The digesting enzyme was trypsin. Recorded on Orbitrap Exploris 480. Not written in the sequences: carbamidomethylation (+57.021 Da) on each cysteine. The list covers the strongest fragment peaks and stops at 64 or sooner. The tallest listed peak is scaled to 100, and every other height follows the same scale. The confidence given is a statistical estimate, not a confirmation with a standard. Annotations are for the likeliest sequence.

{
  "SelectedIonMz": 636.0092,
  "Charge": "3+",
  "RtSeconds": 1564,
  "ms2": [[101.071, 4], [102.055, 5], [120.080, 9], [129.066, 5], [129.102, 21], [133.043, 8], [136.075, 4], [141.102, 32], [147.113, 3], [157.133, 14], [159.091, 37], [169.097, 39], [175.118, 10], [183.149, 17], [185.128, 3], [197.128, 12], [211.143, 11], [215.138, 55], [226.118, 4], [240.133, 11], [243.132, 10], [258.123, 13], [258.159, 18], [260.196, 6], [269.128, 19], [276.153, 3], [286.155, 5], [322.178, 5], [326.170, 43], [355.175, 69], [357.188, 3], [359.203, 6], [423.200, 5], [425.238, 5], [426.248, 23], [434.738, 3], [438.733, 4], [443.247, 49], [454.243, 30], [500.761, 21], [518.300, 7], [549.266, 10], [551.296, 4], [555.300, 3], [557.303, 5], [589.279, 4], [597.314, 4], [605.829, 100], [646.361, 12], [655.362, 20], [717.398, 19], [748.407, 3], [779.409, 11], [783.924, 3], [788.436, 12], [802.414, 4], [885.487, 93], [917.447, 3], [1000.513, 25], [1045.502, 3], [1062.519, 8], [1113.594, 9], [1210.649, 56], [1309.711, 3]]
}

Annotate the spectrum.
175.118 = y1+ +R, 518.300 = y4+ +NTK, 646.361 = y5+ +Q, 717.398 = y6+ +A, 359.203 = y6++, 788.436 = y7+ +A, 885.487 = y8+ +P, 443.247 = y8++, 1000.513 = y9+ +D, 500.761 = y9++, 1113.594 = y10+ +L, 557.303 = y10++, 1210.649 = y11+ +P, 605.829 = y11++, 1309.711 = y12+ +V, 655.362 = y12++, 748.407 = y13++ +W, 783.924 = y14++ +A, 555.300 = y15+++ +P, 243.132 = b2+ +EI, 434.738 = y8-NH3++, 322.178 = b3-H2O+, 102.055 = a1+, 215.138 = a2+, 141.102 = int(PA-CO), 169.097 = int(PA), 183.149 = int(IP-CO), 197.128 = int(VP), 211.143 = int(IP), 240.133 = int(PAA), 258.123 = int(AW), 258.159 = int(WV-CO), 286.155 = int(WV), 326.170 = int(PLD), 355.175 = int(PAW), 425.238 = int(VPLD), 454.243 = int(PAWV), 551.296 = int(PAWVP), 101.071 = Q immonium, 159.091 = W immonium

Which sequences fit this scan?
EIPAWVPLDPAAQNTKR 99%